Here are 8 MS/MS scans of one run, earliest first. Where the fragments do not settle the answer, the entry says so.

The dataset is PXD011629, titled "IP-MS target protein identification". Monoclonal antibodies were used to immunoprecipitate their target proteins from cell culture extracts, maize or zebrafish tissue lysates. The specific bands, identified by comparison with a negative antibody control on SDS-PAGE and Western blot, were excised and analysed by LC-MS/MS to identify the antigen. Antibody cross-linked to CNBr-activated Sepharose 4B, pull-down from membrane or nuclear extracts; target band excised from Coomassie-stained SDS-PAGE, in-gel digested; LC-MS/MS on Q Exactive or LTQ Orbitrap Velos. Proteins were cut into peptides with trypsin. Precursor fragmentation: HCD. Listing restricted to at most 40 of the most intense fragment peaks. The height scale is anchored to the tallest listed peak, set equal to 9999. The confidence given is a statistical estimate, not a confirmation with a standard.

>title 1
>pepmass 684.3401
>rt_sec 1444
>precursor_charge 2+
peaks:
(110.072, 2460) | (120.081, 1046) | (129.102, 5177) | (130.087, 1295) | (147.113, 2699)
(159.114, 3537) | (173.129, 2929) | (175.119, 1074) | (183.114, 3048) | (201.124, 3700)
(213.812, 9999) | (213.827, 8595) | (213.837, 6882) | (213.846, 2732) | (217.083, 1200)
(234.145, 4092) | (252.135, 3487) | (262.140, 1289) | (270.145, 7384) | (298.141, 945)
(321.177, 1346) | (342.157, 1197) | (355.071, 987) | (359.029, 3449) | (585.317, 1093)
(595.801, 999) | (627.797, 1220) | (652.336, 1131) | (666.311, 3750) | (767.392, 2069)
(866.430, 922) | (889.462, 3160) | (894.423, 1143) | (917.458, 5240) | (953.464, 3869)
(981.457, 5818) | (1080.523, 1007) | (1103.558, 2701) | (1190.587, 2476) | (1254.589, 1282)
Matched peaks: y1 +K = 147.113, y2 +S[Formyl] = 262.140, y5 +M[Oxidation]KE = 666.311, y7 +EV = 894.423, y8 +S = 981.457, y9 +V = 1080.523, y11 +SS = 1254.589, y11^2 = 627.797, b2 +IS = 201.124, y1-18 = 129.102, y1-17 = 130.087, y8-64 = 917.458, y10-64 = 1103.558, y11-64 = 1190.587, y11-64^2 = 595.801, b2-18 = 183.114, b3-18 = 270.145, a2 = 173.129, precursor-64^2 = 652.336
Candidate: ISSVSEVM[Oxidation]KES[Formyl]K - 0.70 / ISSVSEVM[Oxidation]K[Formyl]ESK - 0.10 / ISSVS[Formyl]EVM[Oxidation]KESK - 0.05 / another sequence or form - 0.15
Species: Homo sapiens

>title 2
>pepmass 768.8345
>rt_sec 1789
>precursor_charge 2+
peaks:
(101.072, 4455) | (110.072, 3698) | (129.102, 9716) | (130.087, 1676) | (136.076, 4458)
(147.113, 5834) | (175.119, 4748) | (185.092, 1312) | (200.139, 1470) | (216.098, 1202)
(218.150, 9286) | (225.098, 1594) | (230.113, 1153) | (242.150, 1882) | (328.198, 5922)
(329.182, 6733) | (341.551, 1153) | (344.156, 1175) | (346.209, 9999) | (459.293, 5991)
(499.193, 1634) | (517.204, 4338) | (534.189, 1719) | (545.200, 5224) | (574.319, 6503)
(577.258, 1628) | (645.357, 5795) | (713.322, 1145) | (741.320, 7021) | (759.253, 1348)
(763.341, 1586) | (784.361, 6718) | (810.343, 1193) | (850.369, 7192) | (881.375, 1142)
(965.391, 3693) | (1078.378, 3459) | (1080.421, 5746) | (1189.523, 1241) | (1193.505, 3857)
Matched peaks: y1 +R = 175.119, y5 = 577.258, y6 +W = 763.341, y7 +S = 850.369, y8 +N[Deamidated] = 965.391, y9 +D = 1080.421, y10 +I = 1193.505, b2 +NT = 216.098, b3 +Q = 344.156, imm. Q = 101.072
Candidate: NTQIDN[Deamidated]SWGSEER - 0.99
Molecular formula: C62H93N19O27
Calculated monoisotopic mass: 1535.6488 Da
Matched intensity: 23%
Species: Homo sapiens

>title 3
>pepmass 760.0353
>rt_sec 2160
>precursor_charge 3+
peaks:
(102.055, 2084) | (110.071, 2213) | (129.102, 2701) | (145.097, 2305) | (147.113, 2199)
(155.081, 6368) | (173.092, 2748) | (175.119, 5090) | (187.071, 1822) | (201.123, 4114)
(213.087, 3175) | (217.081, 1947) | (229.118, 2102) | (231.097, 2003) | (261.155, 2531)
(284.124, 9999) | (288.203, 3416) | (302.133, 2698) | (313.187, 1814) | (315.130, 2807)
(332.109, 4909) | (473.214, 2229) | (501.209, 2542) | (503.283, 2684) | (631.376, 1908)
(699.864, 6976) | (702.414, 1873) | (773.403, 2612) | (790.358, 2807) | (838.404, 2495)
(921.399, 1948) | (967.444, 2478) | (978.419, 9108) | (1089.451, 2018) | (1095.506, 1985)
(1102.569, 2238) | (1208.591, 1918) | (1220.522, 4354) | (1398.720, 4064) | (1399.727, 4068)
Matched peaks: y1 +K = 147.113, y2 +N = 261.155, y4 +LE = 503.283, y5 +K = 631.376, y9 = 1102.569, y12 +PAQ = 1398.720, y12^2 = 699.864, y13^2 +F = 773.403, b2 +AT = 173.092, b3 +E = 302.133, y1-18 = 129.102, b2-18 = 155.081, b3-18 = 284.124, a2 = 145.097, internal SED = 332.109, imm. E = 102.055, y12 iso1 = 1399.727
Candidate: ATEVSEDFPAQEENVKLENK picked at isotope +1 - 0.90
Molecular formula: C97H153N25O38
Calculated monoisotopic mass: 2276.0808 Da
Matched intensity: 49%
Species: Homo sapiens

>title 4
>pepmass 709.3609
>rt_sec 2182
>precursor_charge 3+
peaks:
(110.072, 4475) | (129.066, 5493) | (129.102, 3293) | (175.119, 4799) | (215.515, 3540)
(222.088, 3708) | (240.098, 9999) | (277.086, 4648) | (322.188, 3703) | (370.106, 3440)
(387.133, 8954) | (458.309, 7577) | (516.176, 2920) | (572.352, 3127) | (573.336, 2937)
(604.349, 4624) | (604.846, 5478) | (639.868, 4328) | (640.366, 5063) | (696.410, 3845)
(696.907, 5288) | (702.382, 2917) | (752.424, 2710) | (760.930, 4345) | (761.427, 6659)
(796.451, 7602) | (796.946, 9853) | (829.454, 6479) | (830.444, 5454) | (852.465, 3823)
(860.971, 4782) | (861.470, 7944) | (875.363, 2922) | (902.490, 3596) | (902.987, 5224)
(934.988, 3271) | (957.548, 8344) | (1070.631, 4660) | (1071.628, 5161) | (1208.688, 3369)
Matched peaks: y1 +R = 175.119, y4 +GIL = 458.309, y5 +N = 572.352, y7 +QE = 829.454, y8 +K = 957.548, y9 +L = 1070.631, y10^2 +H = 604.349, y11^2 +A = 639.868, y12^2 +I = 696.410, y13^2 +E = 760.930, y14^2 +A = 796.451, y15^2 +E = 860.971, y13-17^2 = 752.424, y15-17^2 = 852.465, b2-18 = 240.098, b3-18 = 387.133, b4-18 = 516.176, internal M[Oxidation]E = 277.086, internal IAH = 322.188, imm. H = 110.072, y10^2 iso1 = 604.846, y11^2 iso1 = 640.366, y12^2 iso1 = 696.907, y13^2 iso1 = 761.427, y14^2 iso1 = 796.946, y15^2 iso1 = 861.470, y9 iso1 = 1071.628
Candidate: EQM[Oxidation]EAEIAHLKQENGILR picked at isotope +1 - 0.98
Molecular formula: C89H149N27O31S
Calculated monoisotopic mass: 2124.0634 Da
Matched intensity: 75%
Species: Homo sapiens

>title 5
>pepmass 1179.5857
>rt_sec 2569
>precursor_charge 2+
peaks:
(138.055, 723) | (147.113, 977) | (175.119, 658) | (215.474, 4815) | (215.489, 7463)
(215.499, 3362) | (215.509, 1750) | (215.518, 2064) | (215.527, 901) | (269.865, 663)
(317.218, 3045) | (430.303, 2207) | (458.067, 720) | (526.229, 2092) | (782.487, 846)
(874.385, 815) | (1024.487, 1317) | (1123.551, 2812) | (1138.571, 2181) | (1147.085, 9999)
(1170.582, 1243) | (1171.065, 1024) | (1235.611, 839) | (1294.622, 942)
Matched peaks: y1 +K = 147.113, y3 +GL = 317.218, y4 +L = 430.303, b9 = 1024.487, b10 +V = 1123.551, b12 +GN = 1294.622, precursor-64^2 = 1147.085
Candidate: RLTGSYNTMVGNNEGSM[Oxidation]VLGLK picked at isotope +1 - 0.85 / RLTGSYNTMVGNNEGSM[Oxidation]VLGIK picked at isotope +1 - 0.05
Molecular formula: C98H165N29O34S2
Calculated monoisotopic mass: 2356.1515 Da
Matched intensity: 40%

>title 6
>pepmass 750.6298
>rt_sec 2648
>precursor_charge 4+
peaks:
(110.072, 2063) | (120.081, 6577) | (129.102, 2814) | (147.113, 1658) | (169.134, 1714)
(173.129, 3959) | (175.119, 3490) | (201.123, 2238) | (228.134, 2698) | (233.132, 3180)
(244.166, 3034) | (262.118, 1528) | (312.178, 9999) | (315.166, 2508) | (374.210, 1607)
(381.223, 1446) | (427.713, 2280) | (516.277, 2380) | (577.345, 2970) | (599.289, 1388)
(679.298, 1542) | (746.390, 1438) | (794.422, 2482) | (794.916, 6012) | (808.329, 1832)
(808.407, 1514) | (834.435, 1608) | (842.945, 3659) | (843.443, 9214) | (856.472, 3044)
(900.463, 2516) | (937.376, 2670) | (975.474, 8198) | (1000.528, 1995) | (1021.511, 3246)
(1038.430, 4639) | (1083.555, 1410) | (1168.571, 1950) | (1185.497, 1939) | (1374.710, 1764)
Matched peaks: y1 +R = 175.119, y2 +H = 312.178, y5 +TAD = 599.289, y13^2 = 746.390, y14^2 +P = 794.916, y15^2 +P = 843.443, y16^2 +N = 900.463, b2 +LN = 228.134, y15-18^2 = 834.435, b19-17^2 = 1021.511, internal FN = 262.118, imm. H = 110.072, imm. F = 120.081
Candidate: LNEQEGVPSVFNPPPSRPLQVN[Deamidated]TADHR - 0.35 / another sequence or form - 0.65

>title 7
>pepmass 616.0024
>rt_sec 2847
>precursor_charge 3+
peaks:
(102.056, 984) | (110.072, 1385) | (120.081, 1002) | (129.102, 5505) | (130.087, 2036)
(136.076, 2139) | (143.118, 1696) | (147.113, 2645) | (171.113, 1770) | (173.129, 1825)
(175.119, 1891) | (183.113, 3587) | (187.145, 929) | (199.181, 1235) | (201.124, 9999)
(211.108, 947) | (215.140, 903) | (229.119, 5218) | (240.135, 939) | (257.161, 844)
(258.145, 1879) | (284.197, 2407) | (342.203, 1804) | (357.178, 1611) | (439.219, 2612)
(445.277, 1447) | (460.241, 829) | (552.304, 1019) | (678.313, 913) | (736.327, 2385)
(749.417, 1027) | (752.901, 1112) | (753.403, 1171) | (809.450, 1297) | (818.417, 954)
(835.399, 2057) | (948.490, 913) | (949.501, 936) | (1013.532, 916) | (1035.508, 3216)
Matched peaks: y1 +K = 147.113, y4 +GIQ = 445.277, y9 = 1035.508, y13^2 = 752.901, y14^2 +I = 809.450, b2 +EV = 229.119, b3 +I = 342.203, y1-18 = 129.102, y1-17 = 130.087, y2-18 = 257.161, y2-17 = 258.145, b2-18 = 211.108, b4-18 = 439.219, b5-18 = 552.304, a1 = 102.056, a2 = 201.124, internal GI-28 = 143.118, internal GI = 171.113, internal QVE = 357.178, y13^2 iso1 = 753.403
Candidate: EVIDLLKPDQVEGIQK with a sodium ion in place of a proton (+21.982 Da) (unlocalised) - 0.40 / another sequence or form - 0.60

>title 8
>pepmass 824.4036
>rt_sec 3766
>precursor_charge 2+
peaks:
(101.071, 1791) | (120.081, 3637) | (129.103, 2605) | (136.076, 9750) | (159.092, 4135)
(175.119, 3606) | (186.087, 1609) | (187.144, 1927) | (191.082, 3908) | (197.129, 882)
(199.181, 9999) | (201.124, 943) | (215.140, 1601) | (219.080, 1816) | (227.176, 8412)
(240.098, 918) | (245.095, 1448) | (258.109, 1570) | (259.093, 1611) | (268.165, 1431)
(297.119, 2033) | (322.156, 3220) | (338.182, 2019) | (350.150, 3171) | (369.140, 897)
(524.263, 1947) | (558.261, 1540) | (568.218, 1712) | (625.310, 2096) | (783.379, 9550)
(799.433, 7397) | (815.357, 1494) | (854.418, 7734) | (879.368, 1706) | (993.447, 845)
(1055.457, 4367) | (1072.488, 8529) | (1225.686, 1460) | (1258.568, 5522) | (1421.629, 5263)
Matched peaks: y1 +R = 175.119, y2 +Y = 338.182, y3 +W = 524.263, y4 +T = 625.310, y6 +GT = 783.379, y7 +A = 854.418, y8 +W[Dioxidation] = 1072.488, y9 +W = 1258.568, y10 +Y = 1421.629, b2 +LL = 227.176, y8-17 = 1055.457, a2 = 199.181, internal YW-28 = 322.156, internal YW = 350.150, internal YWW[Dioxidation] = 568.218, imm. Y = 136.076, imm. W = 159.092
Candidate: LLYWW[Dioxidation]AGTTWYR - 0.90
Molecular formula: C82H106N18O19
Calculated monoisotopic mass: 1646.7882 Da
Matched intensity: 67%
Species: Homo sapiens